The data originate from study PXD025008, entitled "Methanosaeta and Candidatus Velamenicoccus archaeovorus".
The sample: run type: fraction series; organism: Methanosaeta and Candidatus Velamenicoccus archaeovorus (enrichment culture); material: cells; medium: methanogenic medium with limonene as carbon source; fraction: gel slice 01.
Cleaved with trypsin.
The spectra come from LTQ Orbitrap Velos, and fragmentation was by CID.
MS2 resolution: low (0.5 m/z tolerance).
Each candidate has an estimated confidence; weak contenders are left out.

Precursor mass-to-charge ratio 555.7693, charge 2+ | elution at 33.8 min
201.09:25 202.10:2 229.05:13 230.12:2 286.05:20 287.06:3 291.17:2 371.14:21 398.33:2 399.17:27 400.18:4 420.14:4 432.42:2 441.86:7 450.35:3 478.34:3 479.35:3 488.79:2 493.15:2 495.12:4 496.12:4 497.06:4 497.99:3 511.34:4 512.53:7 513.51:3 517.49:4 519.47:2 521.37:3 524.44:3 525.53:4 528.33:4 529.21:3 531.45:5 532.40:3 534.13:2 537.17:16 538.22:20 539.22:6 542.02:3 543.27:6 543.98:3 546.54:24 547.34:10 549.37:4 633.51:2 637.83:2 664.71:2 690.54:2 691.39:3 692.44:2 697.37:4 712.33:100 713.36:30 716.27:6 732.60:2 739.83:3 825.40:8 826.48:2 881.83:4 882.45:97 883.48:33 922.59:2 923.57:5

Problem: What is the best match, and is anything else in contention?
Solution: DIGIYEEGSK
Confidence: confident, 99%

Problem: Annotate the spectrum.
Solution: 201.09 -> a2; 229.05 -> b2; 286.05 -> b3; 291.17 -> y3; 371.14 -> a4; 399.17 -> b4; 400.18 -> b4 isotope; 420.14 -> y4; 546.54 -> precursor-H2O^2; 691.39 -> b6; 712.33 -> y6; 713.36 -> y6 isotope; 825.40 -> y7; 826.48 -> y7 isotope; 882.45 -> y8; 883.48 -> y8 isotope

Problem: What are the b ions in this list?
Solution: b2, b3, b4 and b6.

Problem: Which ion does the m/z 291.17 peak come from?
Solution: It is y3 at m/z 291.17: the last 3 residues (GSK), charge 1+.